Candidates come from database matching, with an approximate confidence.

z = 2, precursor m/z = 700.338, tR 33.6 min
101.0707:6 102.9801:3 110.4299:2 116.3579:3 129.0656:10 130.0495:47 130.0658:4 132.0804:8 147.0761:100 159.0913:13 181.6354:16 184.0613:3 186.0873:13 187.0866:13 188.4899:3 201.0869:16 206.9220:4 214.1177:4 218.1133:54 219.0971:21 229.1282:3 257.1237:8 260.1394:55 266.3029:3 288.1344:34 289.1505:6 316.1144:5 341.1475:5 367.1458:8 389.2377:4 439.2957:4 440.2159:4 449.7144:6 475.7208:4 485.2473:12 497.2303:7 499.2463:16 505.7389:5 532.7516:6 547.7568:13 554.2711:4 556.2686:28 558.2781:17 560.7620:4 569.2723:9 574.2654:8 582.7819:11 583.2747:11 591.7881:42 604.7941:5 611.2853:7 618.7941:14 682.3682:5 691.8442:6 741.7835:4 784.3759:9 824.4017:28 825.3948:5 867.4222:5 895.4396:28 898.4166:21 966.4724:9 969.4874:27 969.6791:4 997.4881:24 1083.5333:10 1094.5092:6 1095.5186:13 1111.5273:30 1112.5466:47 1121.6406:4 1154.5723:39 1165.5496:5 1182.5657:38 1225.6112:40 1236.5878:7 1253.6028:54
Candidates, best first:
1. TWGGRPENVNAAQ [0.99]
Formula: C59H90N20O20 | Calculated mass: 1398.6640 Da | Explained intensity: 76% | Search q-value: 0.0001 | Protein: Fructose-bisphosphate aldolase 2, chloroplastic (FBA2, Q944G9) | Cleavage: one end was not made by the enzyme | Order not shown by the fragments: T1-W2, G3-R5, P6-E7
Fragment ions:
mz,ion
101.0707,immonium Q
129.0656,y1-H2O
130.0495,y1-NH3
147.0761,y1
159.0913,immonium W
186.0873,internal NA
201.0869,y2-NH3
214.1177,internal NV
218.1133,y2
257.1237,internal NAA
260.1394,a2
288.1344,b2
289.1505,y3
341.1475,internal PEN
440.2159,internal PENV
449.7144,b8²⁺
499.2463,b9²⁺
547.7568,b10-NH3²⁺
556.2686,b10²⁺
558.2781,b5
582.7819,b11-H2O²⁺
583.2747,b11-NH3²⁺
591.7881,b11²⁺
618.7941,b12-NH3²⁺
784.3759,b7
898.4166,b8
969.4874,a9
997.4881,b9
1083.5333,a10
1094.5092,b10-NH3
1095.5186,y11-NH3
1111.5273,b10
1112.5466,y11
1154.5723,a11
1165.5496,b11-NH3
1182.5657,b11
1225.6112,a12
1253.6028,b12

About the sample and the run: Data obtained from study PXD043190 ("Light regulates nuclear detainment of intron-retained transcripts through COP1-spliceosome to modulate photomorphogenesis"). Source species: Arabidopsis thaliana. Experimental condition: genotype: DCS3 overexpression (HA tag); treatment: immunoprecipitation bait DCS3 (HA tag). The peptides result from digestion with trypsin. Instrument: Orbitrap Fusion; fragmentation: HCD.